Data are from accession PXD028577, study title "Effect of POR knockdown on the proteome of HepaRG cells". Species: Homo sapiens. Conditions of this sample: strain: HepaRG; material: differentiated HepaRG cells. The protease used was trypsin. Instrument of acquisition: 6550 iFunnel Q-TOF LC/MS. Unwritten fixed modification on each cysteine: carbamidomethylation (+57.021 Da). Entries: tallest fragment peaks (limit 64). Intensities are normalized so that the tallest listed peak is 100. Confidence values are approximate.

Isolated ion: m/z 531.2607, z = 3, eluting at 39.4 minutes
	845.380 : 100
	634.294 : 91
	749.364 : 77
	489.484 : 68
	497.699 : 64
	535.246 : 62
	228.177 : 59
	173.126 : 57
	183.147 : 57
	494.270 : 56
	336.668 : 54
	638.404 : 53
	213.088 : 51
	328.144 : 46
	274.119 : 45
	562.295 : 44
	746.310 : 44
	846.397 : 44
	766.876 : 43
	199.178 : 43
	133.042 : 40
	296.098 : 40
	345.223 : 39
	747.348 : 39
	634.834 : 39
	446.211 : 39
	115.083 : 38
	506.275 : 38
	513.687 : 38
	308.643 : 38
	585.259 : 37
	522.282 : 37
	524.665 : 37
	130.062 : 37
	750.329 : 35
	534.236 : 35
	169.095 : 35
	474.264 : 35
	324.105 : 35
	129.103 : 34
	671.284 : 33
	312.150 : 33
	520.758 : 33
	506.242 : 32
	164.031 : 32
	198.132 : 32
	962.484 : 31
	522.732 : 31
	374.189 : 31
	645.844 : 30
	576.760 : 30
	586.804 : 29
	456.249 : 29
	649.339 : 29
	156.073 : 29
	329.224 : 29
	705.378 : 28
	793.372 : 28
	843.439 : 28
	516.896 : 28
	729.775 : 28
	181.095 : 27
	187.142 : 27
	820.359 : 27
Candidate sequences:
  YCPIPDVLCELGR [almost certain]
Mods: only the fixed ones
Theoretical neutral mass: 1590.7534 Da
Cleavages seen: 7 of 12
Organism: Homo sapiens
Precursor neutral mass: 1590.760 Da
Residues the ladder does not order: Y1-C2, P3-I4, P5-D6, L11-R13
Fragment annotation:
C(cam) immonium 133.042
y5-H2O++ 308.643
y3 345.223
y6++ 374.189
y4-H2O 456.249
y4 474.264
a4 506.242
y9-H2O++ 520.758
b4 534.236
y5 634.294
y11++ 634.834
b6 746.310
b7 845.380